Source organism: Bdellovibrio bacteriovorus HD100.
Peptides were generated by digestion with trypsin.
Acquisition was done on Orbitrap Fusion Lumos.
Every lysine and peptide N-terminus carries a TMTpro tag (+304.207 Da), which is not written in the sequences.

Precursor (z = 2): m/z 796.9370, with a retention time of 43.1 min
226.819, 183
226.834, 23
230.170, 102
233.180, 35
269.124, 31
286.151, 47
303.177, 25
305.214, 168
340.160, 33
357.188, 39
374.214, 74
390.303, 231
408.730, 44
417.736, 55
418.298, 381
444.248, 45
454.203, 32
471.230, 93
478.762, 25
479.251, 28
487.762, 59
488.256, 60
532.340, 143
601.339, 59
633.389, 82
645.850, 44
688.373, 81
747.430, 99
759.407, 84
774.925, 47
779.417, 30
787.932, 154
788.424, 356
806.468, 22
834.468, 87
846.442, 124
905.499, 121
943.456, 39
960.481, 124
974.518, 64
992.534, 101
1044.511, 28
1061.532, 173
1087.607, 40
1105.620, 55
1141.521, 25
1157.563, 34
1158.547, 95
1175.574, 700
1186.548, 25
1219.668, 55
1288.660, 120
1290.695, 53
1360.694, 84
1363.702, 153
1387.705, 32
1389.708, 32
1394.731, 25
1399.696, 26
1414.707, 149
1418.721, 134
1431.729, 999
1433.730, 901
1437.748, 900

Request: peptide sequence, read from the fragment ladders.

Precursor m/z 796.9370 at 2+ works out to 1591.859 Da neutral mass.

Beginning at water plus a proton (19.018), read the y ions from the C-terminus:
y2 303.177: +284.159 = possibly Q + R (order not shown)
y3 374.214: +71.037 = A
y4 488.256: +114.042 = N
y5 601.339: +113.083 = L/I
y6 688.373: +87.034 = S
y7 759.407: +71.034 = A
y8 846.442: +87.035 = S
y9 960.481: +114.039 = N
y10 1061.532: +101.051 = T
y11 1175.574: +114.042 = N
MH+ minus the last y ion: 417.29 = L/I with the terminal +304.21

b ladder from the N-terminus, baseline proton = 1.007:
b1 418.298: +417.291 = L/I with the terminal +304.21
b2 532.340: +114.042 = N
b3 633.389: +101.049 = T
b4 747.430: +114.041 = N
b5 834.468: +87.038 = S
b6 905.499: +71.031 = A
b7 992.534: +87.035 = S
b8 1105.620: +113.086 = L/I
b9 1219.668: +114.048 = N
b10 1290.695: +71.027 = A
The gap from the last b ion to the whole peptide (MH+, less water) is 284.16, which corresponds to possibly Q + R (order not shown)

The steps fix LNTNSASLNA{284.159}, where a mass stands for residues that they leave open. Each L may be isoleucine.

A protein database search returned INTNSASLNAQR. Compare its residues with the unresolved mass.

284.159: QR, 284.160 by calculation
The whole peptide comes to 1591.860 Da, against 1591.859 measured.

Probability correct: 99%
Labelled peaks: 1175.57 y11; 418.30 b1; 788.42 precursor-17^2; 390.30 a1; 1061.53 y10; 305.21 cleaved tag; 787.93 precursor-18^2; 532.34 b2; 846.44 y8; 960.48 y9; 905.50 b6; 992.53 b7; 747.43 b4; 1158.55 y11-17; 471.23 y4-17; 834.47 b5; 759.41 y7; 633.39 b3; 688.37 y6; 374.21 y3; 974.52 b7-18; 488.26 y4; 601.34 y5; 1105.62 b8; 1219.67 b9; 1290.70 b10; 286.15 y2-17; 1087.61 b8-18; 357.19 y3-17; 943.46 y9-17; 1157.56 y11-18; 1044.51 y10-17; 303.18 y2; 806.47 a5